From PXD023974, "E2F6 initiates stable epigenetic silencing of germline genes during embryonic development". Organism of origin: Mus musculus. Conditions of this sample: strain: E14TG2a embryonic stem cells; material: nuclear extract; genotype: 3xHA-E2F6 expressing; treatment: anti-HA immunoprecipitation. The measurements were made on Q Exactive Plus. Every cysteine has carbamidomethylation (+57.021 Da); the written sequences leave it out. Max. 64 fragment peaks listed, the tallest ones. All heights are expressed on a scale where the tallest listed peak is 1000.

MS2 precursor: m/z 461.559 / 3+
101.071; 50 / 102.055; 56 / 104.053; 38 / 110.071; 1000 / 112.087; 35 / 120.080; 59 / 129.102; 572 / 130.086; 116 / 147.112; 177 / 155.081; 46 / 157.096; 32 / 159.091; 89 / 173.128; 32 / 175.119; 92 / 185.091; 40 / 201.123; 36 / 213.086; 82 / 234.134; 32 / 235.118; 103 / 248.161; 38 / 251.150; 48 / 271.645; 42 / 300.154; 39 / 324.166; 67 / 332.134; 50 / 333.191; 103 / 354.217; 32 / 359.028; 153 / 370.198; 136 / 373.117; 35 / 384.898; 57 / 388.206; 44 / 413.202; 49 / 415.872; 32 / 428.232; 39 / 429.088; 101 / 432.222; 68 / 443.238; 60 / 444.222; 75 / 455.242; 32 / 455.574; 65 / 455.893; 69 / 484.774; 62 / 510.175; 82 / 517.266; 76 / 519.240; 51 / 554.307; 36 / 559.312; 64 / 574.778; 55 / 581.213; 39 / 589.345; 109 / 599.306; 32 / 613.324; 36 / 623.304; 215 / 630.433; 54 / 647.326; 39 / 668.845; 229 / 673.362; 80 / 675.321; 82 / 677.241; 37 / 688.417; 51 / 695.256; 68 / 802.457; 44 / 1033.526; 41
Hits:
#1 HPDCANVKQWK - 99%
Modified residues: only the fixed ones
Molecular formula: C60H91N19O17S
Calculated mass: 1381.6561 Da
Share of listed intensity explained: 60%
Cleavages seen: 9 of 10
Protein: E3 ubiquitin-protein ligase TRIP12 (Trip12, G5E870)
Position in protein: 1306-1316
Organism: Mus musculus
Neutral mass: 1381.655 Da
Ions assigned: y_1 = 147.112 | y_2 = 333.191 | y_4 = 589.345 | y_5 = 688.417 | y_6 = 802.457 | y_8 = 1033.526 | y_8++ = 517.266 | y_9++ = 574.778 | y_10++ = 623.304 | y_10+++ = 415.872 | b_2 = 235.118 | b_4 = 510.175 | b_5 = 581.213 | b_6 = 695.256 | y_1-H2O = 129.102 | y_1-NH3 = 130.086 | y_3-H2O = 443.238 | y_3-NH3 = 444.222 | b_3-H2O = 332.134 | b_6-H2O = 677.241 | int(PD-CO) = 185.091 | int(PD) = 213.086 | int(PDC) = 373.117 | immonium Q = 101.071 | immonium H = 110.071 | immonium W = 159.091